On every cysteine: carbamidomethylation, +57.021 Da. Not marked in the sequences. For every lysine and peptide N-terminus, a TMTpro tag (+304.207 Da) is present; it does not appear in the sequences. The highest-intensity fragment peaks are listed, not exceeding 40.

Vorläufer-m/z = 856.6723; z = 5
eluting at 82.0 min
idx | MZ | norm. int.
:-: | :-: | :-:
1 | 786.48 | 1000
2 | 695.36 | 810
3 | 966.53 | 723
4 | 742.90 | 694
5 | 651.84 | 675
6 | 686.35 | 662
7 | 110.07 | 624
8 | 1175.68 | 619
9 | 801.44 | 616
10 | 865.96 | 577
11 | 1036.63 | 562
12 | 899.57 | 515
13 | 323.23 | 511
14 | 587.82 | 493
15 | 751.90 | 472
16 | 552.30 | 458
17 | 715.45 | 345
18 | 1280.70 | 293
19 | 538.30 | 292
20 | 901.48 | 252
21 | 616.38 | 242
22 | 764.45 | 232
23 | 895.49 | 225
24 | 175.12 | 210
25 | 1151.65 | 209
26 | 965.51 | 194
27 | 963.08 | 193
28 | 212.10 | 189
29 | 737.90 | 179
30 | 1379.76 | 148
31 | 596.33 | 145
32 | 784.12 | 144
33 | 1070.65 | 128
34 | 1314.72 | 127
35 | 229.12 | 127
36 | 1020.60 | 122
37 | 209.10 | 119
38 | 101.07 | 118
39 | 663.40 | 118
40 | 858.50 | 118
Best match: SSLATMAHAQSLVEAQPNVDKLVEDHLAVQSLIR - 99%
Calculated mass: 4278.3291 Da; Mass error: -0.9 ppm; Explained intensity: 90%; Backbone bonds with an ion: 24 of 33; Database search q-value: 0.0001; Taxon: Mus musculus; Precursor neutral mass: 4278.325 Da; Residues the ladder does not order: S1-A4, P17-V19, K21-L22, Q30-I33
Fragment ions: 101.07 Imm-Q, 110.07 Imm-H, 175.12 y_1, 209.10 int(AH), 212.10 int(PN), 229.12 int(VE), 552.30 b_8++, 587.82 b_9++, 616.38 y_5, 651.84 b_10++, 663.40 b_4, 686.35 b_11-H2O++, 695.36 b_11++, 715.45 y_6, 742.90 b_12-H2O++, 751.90 b_12++, 764.45 b_5, 784.12 y_18+++, 786.48 y_7, 801.44 b_13++, 858.50 int(PNVDK), 865.96 b_14++, 895.49 b_6, 899.57 y_8, 901.48 b_15++, 963.08 y_14++, 965.51 b_16++, 966.53 b_7, 1020.60 y_15++, 1036.63 y_9, 1151.65 y_10, 1175.68 y_18++, 1280.70 y_11, 1379.76 y_12

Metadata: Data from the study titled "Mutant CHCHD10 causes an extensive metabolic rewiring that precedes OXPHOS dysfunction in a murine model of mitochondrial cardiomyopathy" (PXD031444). This sample is of Mus musculus origin. The sample: material: heart. Enzymatic digestion was performed using trypsin. The instrument in this experiment was Orbitrap Fusion Lumos; ions were fragmented by HCD.